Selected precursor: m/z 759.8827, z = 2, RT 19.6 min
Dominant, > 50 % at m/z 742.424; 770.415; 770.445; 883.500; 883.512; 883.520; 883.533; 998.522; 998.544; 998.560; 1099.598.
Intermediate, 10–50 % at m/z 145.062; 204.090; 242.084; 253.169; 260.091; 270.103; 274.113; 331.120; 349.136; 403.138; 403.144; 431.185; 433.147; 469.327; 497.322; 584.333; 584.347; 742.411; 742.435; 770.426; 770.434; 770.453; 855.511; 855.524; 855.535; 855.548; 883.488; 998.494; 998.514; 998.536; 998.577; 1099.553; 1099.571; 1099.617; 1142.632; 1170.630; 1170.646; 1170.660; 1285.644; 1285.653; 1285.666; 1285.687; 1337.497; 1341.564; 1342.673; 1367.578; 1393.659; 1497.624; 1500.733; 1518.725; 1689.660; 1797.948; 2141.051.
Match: VLRGASWIDTADGSA (99%)
Modifications: none; Molecular formula: C65H103N19O23; Error: +2.3 ppm; Bonds covered: 9 of 14; Taxon: Homo sapiens; Measured neutral mass: 1517.751 Da
Fragment ions:
mz,ion
349.136,y4
497.322,b5
584.347,b6
770.434,b7
883.512,b8
998.544,b9
1099.598,b10
1170.630,b11
1285.653,b12
1342.673,b13
331.120,y4-H2O
469.327,a5
742.435,a7
855.524,a8
1142.632,a11
403.144,int DTAD

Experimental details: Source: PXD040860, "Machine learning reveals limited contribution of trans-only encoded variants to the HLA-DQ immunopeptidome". Origin (species): Homo sapiens. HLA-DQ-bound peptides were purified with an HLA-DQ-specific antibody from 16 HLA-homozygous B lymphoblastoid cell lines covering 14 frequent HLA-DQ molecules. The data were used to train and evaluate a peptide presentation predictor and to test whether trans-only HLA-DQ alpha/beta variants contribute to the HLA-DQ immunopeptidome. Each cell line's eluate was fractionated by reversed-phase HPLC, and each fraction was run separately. The experiment did not involve protease digestion of the sample. Data acquired on TripleTOF 5600.